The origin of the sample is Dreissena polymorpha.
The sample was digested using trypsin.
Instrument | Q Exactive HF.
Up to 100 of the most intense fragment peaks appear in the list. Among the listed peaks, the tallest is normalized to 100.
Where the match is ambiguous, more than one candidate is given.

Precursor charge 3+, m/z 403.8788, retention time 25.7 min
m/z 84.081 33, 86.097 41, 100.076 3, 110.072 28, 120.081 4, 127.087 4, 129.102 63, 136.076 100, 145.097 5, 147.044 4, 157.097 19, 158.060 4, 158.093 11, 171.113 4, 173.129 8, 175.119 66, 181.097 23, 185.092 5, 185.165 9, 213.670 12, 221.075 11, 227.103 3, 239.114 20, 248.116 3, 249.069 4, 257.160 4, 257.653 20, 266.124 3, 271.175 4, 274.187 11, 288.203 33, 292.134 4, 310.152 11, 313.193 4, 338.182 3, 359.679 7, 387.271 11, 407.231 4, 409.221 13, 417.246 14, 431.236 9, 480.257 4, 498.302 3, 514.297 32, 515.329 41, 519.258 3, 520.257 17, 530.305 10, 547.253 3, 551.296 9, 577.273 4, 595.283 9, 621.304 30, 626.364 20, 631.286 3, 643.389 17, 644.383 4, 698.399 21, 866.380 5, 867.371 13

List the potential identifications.
HTAVADTPEIR
Estimated confidence: 99%

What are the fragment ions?
175.119 is y1, 86.097 is imm. L/I, 288.203 is y2, 514.297 is y4, 110.072 is imm. H, 257.653 is y4++, 239.114 is b2, 417.246 is y3, 409.221 is b4, 158.093 is y1-NH3, 310.152 is b3, 595.283 is b6, 577.273 is b6-H2O, 480.257 is b5, 271.175 is y2-NH3

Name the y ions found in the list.
y1, y2, y3 and y4.